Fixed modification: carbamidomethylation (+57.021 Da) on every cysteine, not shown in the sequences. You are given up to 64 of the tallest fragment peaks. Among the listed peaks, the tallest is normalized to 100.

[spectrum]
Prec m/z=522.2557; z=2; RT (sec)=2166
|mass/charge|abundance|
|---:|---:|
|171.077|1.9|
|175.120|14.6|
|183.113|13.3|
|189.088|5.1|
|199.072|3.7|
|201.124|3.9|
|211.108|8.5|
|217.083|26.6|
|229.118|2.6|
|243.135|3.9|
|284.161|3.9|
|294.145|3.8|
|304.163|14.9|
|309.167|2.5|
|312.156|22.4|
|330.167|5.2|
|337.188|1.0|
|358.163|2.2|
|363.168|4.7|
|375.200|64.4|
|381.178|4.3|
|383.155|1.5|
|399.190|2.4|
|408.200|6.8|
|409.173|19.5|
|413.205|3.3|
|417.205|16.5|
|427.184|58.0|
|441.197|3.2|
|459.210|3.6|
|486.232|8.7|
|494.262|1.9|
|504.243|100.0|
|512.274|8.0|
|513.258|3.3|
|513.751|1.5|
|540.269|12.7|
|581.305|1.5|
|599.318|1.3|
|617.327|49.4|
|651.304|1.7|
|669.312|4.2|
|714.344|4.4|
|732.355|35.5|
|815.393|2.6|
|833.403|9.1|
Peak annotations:
m/z 175.120: y1 +R
m/z 304.163: y2 +E
m/z 375.200: y3 +A
m/z 504.243: y4 +E
m/z 617.327: y5 +L
m/z 309.167: y5++
m/z 732.355: y6 +D
m/z 833.403: y7 +T
m/z 417.205: y7++
m/z 211.108: b2 +[Gln->pyro-Glu]-QV
m/z 312.156: b3 +T
m/z 427.184: b4 +D
m/z 540.269: b5 +L
m/z 669.312: b6 +E
m/z 486.232: y4-H2O
m/z 599.318: y5-H2O
m/z 714.344: y6-H2O
m/z 815.393: y7-H2O
m/z 408.200: y7-H2O++
m/z 294.145: b3-H2O
m/z 409.173: b4-H2O
m/z 651.304: b6-H2O
m/z 183.113: a2
m/z 284.161: a3
m/z 399.190: a4
m/z 512.274: a5
m/z 189.088: internal-TD-CO
m/z 199.072: internal-TD-H2O
m/z 201.124: internal-VT
m/z 217.083: internal-TD
m/z 229.118: internal-DL
m/z 243.135: internal-LE
m/z 330.167: internal-TDL
m/z 358.163: internal-DLE
m/z 459.210: internal-TDLE
Sequence: [Gln->pyro-Glu]-QVTDLEAER, probability 99%
Molecular formula: C43H70N12O18
Theoretical neutral mass: 1042.4931 Da
Mass error: +3.6 ppm
Matched intensity: 95%
Protein match: TNFAIP3-interacting protein 1 (TNIP1, Q15025)
Observed mass: 1042.497 Da
Residues the ladder does not order: Q1-V2

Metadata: Species: Homo sapiens. Digested with trypsin. These are HCD spectra.